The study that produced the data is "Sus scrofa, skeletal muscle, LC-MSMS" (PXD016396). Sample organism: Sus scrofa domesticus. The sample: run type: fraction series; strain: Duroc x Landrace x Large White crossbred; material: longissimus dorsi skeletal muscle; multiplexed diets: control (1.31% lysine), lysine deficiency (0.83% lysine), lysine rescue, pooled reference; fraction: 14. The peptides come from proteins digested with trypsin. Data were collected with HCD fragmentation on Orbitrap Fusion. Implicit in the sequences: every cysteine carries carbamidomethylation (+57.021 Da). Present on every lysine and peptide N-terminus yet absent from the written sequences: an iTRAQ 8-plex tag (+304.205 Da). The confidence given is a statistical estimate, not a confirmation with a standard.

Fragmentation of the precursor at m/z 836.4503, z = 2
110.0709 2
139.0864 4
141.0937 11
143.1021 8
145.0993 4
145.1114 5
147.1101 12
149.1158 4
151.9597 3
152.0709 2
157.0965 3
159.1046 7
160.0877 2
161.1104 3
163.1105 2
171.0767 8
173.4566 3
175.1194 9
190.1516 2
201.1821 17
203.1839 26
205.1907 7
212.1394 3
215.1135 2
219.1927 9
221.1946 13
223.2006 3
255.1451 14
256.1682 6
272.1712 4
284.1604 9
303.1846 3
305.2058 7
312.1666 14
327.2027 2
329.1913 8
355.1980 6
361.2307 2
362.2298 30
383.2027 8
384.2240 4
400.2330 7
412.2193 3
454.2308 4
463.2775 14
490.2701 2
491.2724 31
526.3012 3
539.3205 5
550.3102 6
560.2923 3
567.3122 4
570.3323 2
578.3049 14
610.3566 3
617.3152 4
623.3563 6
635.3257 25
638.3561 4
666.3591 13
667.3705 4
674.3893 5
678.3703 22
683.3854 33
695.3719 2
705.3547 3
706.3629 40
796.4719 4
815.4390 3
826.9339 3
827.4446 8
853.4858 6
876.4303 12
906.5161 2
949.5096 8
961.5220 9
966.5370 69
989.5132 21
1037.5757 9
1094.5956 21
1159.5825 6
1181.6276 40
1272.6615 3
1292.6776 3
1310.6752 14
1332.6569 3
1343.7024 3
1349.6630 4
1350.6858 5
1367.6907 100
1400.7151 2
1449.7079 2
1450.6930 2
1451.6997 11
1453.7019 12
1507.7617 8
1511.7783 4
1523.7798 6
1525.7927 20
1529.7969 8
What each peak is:
175.12,y1
272.17,y2
329.19,y3
400.23,y4
570.33,y6
683.39,y7
796.47,y8
853.49,y9
966.54,y10
1037.58,y11
1094.60,y12
1181.63,y13
1310.68,y14
362.23,b1
491.27,b2
578.30,b3
635.33,b4
706.36,b5
876.43,b7
989.51,b8
1159.58,b10
1272.66,b11
1343.70,b12
1400.72,b13
255.15,y2-NH3
312.17,y3-NH3
383.20,y4-NH3
666.36,y7-NH3
949.51,y10-NH3
1292.68,y14-H2O
560.29,b3-H2O
617.32,b4-H2O
463.28,a2
550.31,a3
678.37,a5
961.52,a8
827.44,parent-H2O²⁺
171.08,internal P[Oxidation]G
284.16,internal P[Oxidation]GL
355.20,internal AP[Oxidation]GL
412.22,internal P[Oxidation]GIAG
567.31,internal P[Oxidation]GLP[Oxidation]GI
Peptide: GESGAP[Oxidation]GLP[Oxidation]GIAGPR (very likely)
Mods: oxidation on P6 and oxidation on P9; Formula: C64[13C]7H118N21[15N]O24; Calculated monoisotopic mass: 1670.8895 Da; Error: -2.0 ppm; Protein's organism: Sus scrofa